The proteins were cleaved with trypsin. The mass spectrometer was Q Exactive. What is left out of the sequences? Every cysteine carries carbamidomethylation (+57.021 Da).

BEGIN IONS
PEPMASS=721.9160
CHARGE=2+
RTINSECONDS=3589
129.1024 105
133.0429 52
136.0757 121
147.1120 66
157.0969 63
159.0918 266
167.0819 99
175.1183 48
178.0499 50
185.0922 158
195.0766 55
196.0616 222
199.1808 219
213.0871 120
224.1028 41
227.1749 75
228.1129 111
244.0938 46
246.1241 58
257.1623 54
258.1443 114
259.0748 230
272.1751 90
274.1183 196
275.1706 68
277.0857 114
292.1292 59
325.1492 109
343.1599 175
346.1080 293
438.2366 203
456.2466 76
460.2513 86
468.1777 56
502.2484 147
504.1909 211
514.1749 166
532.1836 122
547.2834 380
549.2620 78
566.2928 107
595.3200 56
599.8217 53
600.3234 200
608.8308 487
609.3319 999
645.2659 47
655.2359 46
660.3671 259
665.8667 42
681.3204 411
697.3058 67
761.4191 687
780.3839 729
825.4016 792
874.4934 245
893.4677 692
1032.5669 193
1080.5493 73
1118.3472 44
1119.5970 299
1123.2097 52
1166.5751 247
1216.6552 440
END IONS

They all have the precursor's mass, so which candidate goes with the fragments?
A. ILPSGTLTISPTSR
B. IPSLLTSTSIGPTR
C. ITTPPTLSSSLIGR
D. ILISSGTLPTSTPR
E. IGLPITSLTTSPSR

A, namely ILPSGTLTISPTSR. The b and y ion matches total 11 for A, 3 for B, 1 for C, 6 for D and 3 for E.

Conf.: secure
Fragment ions: 175.1183 = y1, 460.2513 = y4, 547.2834 = y5, 660.3671 = y6, 761.4191 = y7, 874.4934 = y8, 1032.5669 = y10, 1119.5970 = y11, 1216.6552 = y12, 608.8308 = y12 2+, 227.1749 = b2, 599.8217 = y12-H2O 2+, 600.3234 = y12-NH3 2+, 199.1808 = a2, 343.1599 = PSGT internal, 456.2466 = PSGTL internal
Probable co-eluting peptide: EM(+15.99)SWIVDQYQK, charge 2, m/z 721.83; its peaks: 147.1120 = y1, 275.1706 = y2, 277.0857 = b2, 438.2366 = y3, 566.2928 = y4, 681.3204 = y5, 780.3839 = y6, 893.4677 = y7